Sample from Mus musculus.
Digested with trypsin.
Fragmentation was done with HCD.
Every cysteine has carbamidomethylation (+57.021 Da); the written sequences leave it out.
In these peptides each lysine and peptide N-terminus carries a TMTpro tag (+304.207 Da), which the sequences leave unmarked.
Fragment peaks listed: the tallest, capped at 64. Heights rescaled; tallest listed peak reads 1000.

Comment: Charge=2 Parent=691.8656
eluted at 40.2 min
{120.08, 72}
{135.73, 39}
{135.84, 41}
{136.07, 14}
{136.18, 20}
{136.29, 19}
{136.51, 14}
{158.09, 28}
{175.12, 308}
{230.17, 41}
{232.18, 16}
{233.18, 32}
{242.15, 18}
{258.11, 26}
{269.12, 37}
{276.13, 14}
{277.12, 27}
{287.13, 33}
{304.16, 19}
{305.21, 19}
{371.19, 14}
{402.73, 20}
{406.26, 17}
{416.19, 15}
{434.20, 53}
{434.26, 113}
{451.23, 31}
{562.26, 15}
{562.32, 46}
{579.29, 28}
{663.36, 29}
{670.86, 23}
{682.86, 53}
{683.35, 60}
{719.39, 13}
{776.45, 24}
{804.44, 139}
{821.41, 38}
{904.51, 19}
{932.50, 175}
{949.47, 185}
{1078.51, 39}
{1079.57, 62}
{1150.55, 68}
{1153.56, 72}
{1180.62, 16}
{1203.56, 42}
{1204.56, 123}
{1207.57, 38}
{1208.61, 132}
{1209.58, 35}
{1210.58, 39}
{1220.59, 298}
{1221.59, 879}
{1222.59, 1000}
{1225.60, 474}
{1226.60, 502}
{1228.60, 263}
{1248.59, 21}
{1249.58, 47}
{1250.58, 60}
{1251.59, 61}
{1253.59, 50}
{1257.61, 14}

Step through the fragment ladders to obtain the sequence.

The 2+ precursor at m/z 691.8656 corresponds to a neutral mass of 1381.717 Da.

y series, read from the C-terminus, beginning at water plus a proton (19.018):
y1 175.12: +156.10 = R
y2 304.16: +129.04 = E
y3 451.23: +147.07 = F
y4 579.29: +128.06 = Q
y6 821.41: +242.12 = a gap that could be E + L/I, or N + Q
y7 949.47: +128.06 = Q
Remaining mass between the last y ion and MH+: 433.25 = E with the terminal +304.21

b ladder, read from the N-terminal end, beginning with a proton (1.007):
b1 434.26: +433.25 = E with the terminal +304.21
b2 562.32: +128.06 = Q
b4 804.44: +242.12 = a gap that could be E + L/I, or N + Q
b5 932.50: +128.06 = Q
b6 1079.57: +147.07 = F
b7 1208.61: +129.04 = E
Gap between the last b ion and the whole peptide (MH+, less water): 156.10 = R

The steps fix EQ(242.12 Da)QFER, where a mass stands for residues that they leave open.

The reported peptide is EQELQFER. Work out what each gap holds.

EL accounts for the 242.12 gap (calc. 242.127).
The peptide's calculated mass is 1381.716 Da.

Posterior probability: 99%
Marked peaks:
ion	m/z
y1	175.12
y2	304.16
y3	451.23
y4	579.29
y6	821.41
y7	949.47
b1	434.26
b2	562.32
b4	804.44
b5	932.50
b6	1079.57
b7	1208.61
y1-NH3	158.09
y2-NH3	287.13
y3-NH3	434.20
y4-NH3	562.26
a1	406.26
a3	663.36
a4	776.45
a5	904.51
a7	1180.62
precursor-H2O 2+	682.86
precursor-NH3 2+	683.35
internal QEL	371.19
immonium F	120.08
whole tag	305.21